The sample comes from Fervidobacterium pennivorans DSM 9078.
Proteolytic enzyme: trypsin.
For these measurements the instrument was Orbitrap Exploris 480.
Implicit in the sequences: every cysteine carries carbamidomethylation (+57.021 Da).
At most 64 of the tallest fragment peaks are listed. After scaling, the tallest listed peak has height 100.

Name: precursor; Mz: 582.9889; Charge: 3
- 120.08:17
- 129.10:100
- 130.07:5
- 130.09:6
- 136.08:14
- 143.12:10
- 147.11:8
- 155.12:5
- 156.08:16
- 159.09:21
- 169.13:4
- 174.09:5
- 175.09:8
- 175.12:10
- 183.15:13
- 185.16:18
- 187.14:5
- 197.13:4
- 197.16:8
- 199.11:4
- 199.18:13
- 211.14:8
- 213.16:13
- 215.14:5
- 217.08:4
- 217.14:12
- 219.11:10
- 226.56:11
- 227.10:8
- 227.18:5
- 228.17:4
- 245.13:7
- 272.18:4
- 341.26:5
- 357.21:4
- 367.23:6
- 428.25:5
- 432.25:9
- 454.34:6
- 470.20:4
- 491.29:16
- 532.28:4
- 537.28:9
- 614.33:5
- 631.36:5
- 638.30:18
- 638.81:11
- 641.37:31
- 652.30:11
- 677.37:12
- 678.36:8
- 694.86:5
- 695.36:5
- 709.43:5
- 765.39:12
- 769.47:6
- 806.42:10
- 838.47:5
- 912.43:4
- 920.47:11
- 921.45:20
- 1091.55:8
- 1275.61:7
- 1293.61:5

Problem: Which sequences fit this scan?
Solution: KVIIW(+15.99)GIDEWSTRK
Certainty: 0.90
Could also be: none

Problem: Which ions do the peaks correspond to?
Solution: 129.10 (y1-H2O) | 130.09 (y1-NH3) | 147.11 (y1) | 159.09 (imm(W)) | 211.14 (b2-NH3) | 228.17 (b2) | 341.26 (b3) | 357.21 (b6^2) | 454.34 (b4) | 491.29 (y4) | 537.28 (y9-H2O^2) | 638.81 (y10-NH3^2) | 677.37 (y5) | 694.86 (y11-H2O^2) | 695.36 (y11-NH3^2) | 806.42 (y6) | 921.45 (y7) | 1091.55 (y9) | 1275.61 (y10-H2O) | 1293.61 (y10)

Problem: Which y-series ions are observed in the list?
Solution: y1, y4, y5, y6, y7, y9 and y10.